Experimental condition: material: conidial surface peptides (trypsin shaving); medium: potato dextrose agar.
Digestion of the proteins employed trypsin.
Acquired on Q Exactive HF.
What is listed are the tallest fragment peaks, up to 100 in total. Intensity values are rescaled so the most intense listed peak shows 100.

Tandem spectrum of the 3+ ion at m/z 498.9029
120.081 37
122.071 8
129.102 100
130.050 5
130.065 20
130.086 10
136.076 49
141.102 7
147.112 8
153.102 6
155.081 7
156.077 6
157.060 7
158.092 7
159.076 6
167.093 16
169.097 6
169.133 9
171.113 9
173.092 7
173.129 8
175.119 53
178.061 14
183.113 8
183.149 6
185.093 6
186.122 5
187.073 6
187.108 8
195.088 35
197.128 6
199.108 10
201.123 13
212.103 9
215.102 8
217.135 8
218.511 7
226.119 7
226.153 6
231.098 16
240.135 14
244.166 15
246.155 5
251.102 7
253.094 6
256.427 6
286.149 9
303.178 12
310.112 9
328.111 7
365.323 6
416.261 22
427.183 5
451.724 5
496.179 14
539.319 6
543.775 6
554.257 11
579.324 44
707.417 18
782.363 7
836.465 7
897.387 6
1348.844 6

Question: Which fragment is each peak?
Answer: [(175.119, "y1 +R"), (303.178, "y2 +Q"), (416.261, "y3 +I"), (579.324, "y4 +Y"), (707.417, "y5 +K"), (836.465, "y6 +E"), (195.088, "b2 +GH"), (310.112, "b3 +D"), (496.179, "b5 +AD"), (158.092, "y1-NH3"), (286.149, "y2-NH3"), (167.093, "a2"), (136.076, "immonium Y")]

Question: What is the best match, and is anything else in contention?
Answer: GHDADYEKYIQR, confident, 99%

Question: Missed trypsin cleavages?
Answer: The enzyme failed to cut after K8, giving a count of 1.

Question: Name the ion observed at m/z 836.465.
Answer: The signal at m/z 836.465 corresponds to y6, namely the last 6 residues (EKYIQR), charge 1+.

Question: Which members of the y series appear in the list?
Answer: y1, y2, y3, y4, y5 and y6.